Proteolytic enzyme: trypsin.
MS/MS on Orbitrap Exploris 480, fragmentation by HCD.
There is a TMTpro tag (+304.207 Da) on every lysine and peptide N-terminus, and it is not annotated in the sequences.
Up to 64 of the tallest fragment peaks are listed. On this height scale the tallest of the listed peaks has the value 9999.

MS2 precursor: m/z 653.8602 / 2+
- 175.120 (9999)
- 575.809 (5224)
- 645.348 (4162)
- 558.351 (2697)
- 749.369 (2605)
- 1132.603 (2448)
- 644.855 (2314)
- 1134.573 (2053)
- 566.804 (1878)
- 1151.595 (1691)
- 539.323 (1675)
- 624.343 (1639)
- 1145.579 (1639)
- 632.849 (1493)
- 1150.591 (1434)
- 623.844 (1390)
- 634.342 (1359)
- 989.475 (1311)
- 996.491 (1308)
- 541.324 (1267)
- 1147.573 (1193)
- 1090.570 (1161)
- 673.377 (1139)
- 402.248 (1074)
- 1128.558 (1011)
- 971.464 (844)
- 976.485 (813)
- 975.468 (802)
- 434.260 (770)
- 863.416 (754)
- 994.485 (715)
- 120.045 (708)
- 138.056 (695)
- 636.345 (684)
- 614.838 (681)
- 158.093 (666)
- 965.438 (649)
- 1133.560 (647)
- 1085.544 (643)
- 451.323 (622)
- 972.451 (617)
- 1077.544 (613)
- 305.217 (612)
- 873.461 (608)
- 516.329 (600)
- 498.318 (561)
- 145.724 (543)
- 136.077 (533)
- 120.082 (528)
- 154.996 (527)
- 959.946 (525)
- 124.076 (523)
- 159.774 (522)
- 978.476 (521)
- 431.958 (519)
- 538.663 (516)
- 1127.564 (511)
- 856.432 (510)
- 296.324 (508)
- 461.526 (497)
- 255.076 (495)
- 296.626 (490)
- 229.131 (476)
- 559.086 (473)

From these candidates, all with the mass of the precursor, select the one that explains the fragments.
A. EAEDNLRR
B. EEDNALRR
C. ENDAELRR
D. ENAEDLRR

Best fit: A
Matched b and y ions: 10 for A, 7 for B, 7 for C and 7 for D.

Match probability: 95%
Ion assignments:
175.120	y(1)
645.348	p-NH3++
558.351	y(4)
749.369	b(4)
1132.603	b(7)
644.855	p-H2O++
566.804	b(7)++
634.342	b(3)
541.324	y(4)-NH3
673.377	y(5)
434.260	b(1)
863.416	b(5)
158.093	y(1)-NH3
305.217	cleaved tag
873.461	y(7)
856.432	y(7)-NH3